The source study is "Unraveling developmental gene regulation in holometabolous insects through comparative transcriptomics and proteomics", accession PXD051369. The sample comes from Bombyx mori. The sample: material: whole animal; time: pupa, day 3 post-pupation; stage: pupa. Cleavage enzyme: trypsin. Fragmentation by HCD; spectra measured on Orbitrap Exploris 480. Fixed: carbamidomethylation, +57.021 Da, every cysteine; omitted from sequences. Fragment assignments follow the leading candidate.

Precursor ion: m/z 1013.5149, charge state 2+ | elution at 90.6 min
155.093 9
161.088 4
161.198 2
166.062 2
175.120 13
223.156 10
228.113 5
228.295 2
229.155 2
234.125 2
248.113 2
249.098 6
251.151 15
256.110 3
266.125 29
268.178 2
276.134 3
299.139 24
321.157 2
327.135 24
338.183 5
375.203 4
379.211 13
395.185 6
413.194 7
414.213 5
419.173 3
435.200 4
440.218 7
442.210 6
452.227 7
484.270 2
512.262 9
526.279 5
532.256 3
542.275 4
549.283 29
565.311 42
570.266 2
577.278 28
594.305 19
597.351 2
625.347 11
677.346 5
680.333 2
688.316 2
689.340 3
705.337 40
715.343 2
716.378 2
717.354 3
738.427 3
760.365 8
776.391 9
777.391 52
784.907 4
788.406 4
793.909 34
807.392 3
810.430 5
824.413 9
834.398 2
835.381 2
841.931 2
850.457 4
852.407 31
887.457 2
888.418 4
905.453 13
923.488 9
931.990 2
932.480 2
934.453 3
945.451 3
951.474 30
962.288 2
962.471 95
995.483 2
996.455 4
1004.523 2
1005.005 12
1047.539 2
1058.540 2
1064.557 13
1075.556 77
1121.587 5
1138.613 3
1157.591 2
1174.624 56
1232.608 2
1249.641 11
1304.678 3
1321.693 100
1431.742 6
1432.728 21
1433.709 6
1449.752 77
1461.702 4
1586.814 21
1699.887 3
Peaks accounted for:
175.120,y1+ +R
338.183,y2+ +Y
452.227,y3+ +N
565.311,y4+ +L
680.333,y5+ +D
777.391,y6+ +P
905.453,y7+ +Q
962.471,y8+ +G
1075.556,y9+ +I
1174.624,y10+ +V
1321.693,y11+ +F
1449.752,y12+ +Q
1586.814,y13+ +H
793.909,y13++
1699.887,y14+ +L
850.457,y14++
931.990,y15++ +Y
327.135,b2+ +YY
440.218,b3+ +L
577.278,b4+ +H
705.337,b5+ +Q
852.407,b6+ +F
951.474,b7+ +V
1064.557,b8+ +I
1121.587,b9+ +G
1249.641,b10+ +Q
321.157,y2-NH3+
435.200,y3-NH3+
760.365,y6-NH3+
888.418,y7-NH3+
945.451,y8-NH3+
1157.591,y10-NH3+
1431.742,y12-H2O+
1432.728,y12-NH3+
716.378,y12-H2O++
784.907,y13-H2O++
841.931,y14-NH3++
688.316,b5-NH3+
834.398,b6-H2O+
835.381,b6-NH3+
934.453,b7-NH3+
1047.539,b8-NH3+
1232.608,b10-NH3+
299.139,a2+
549.283,a4+
677.346,a5+
824.413,a6+
1005.005,precursor-NH3++
223.156,int(LH-CO)
251.151,int(LH)
266.125,int(HQ)
276.134,int(QF)
375.203,int(QFV)
379.211,int(LHQ)
413.194,int(HQF)
414.213,int(YLH)
512.262,int(HQFV)
526.279,int(LHQF)
542.275,int(YLHQ)
Putative peptide: YYLHQFVIGQPDLNYR
Conf.: 99%
Modifications: none | Calculated mass: 2025.0108 Da | Share of listed intensity explained: 86% | Bond coverage: 15 of 15 | Source protein: alpha-glucosidase (BmMal2, D8KY55) | Precursor neutral mass: 2025.015 Da | Order not shown by the fragments: none